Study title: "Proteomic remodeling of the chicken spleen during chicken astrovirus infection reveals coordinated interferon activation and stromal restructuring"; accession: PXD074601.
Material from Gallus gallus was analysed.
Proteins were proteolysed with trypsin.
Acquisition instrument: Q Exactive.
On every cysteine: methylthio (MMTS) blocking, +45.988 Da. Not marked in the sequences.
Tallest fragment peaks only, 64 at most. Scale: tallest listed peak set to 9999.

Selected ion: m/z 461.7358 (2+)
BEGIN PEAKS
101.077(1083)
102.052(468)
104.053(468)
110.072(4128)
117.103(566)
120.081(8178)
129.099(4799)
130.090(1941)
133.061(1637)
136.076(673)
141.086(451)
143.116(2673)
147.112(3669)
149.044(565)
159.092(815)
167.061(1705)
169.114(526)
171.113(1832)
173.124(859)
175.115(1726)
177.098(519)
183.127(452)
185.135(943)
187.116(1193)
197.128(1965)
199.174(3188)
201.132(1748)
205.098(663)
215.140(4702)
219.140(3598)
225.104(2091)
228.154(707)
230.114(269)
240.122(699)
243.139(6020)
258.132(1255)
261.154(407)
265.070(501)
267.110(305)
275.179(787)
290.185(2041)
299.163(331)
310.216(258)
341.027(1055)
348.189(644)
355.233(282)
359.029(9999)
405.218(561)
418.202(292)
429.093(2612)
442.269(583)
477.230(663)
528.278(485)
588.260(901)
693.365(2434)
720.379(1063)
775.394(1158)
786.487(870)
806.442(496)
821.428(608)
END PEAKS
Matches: {"FGIQESNK": "99%"}
Modifications: none
Formula: C40H63N11O14
Calculated monoisotopic mass: 921.4556 Da
Matched intensity: 19%
Bonds covered: 6 of 7
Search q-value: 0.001
From protein: E3 SUMO-protein ligase RanBP2 (LOC776067, A0A8V0YKW9)
Protein positions: 1691-1698
Organism: Gallus gallus
Marked peaks: imm(F) = 120.081, y1 = 147.112, b2 = 205.098, y4-18^2 = 230.114, y2 = 261.154, a3 = 290.185, y3 = 348.189, y4 = 477.230, y5-17 = 588.260, y7 = 775.394